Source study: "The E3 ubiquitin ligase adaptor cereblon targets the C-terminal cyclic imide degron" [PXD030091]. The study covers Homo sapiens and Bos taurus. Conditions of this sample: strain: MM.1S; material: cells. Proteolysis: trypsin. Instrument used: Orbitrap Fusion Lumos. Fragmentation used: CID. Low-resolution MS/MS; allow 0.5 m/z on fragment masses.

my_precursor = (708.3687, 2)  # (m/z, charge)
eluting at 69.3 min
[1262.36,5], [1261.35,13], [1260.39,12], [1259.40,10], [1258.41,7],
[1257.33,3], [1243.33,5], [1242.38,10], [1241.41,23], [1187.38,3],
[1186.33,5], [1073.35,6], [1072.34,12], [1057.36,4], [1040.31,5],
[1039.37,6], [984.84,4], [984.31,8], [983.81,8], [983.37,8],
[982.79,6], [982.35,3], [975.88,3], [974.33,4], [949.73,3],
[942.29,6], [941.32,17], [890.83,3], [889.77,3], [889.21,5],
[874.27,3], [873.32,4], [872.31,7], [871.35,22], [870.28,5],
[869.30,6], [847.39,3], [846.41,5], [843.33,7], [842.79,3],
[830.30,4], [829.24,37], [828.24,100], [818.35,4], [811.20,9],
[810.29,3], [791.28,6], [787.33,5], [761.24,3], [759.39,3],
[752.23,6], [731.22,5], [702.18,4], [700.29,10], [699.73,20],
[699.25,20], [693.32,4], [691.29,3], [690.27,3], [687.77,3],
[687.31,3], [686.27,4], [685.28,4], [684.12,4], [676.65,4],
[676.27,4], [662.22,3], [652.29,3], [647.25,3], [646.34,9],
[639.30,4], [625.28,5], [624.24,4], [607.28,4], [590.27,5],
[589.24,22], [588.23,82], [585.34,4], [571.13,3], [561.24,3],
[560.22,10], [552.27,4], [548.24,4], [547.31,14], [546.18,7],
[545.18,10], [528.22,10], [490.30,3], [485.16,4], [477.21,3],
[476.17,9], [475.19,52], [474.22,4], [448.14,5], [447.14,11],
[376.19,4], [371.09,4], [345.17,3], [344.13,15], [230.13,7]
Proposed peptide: [TMT6plex]-NMIPWPASDR
Est. probability: 0.99
Theoretical neutral mass: 1414.7230 Da | Backbone bonds with an ion: 8 of 9 | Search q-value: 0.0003 | Measured neutral mass: 1414.723 Da
Peaks accounted for:
m/z 344.13: b1
m/z 447.14: a2
m/z 448.14: y4
m/z 475.19: b2
m/z 476.17: b2 isotope
m/z 545.18: y5
m/z 560.22: a3
m/z 571.13: b3-NH3
m/z 588.23: b3
m/z 589.24: b3 isotope
m/z 685.28: b4
m/z 699.25: prec-H2O++
m/z 731.22: y6
m/z 810.29: y7-H2O
m/z 811.20: y7-NH3
m/z 828.24: y7
m/z 829.24: y7 isotope
m/z 843.33: a5
m/z 871.35: b5
m/z 872.31: b5 isotope
m/z 941.32: y8
m/z 942.29: y8 isotope
m/z 1039.37: b7
m/z 1040.31: b7 isotope
m/z 1072.34: y9
m/z 1073.35: y9 isotope
m/z 1241.41: b9
m/z 1242.38: b9 isotope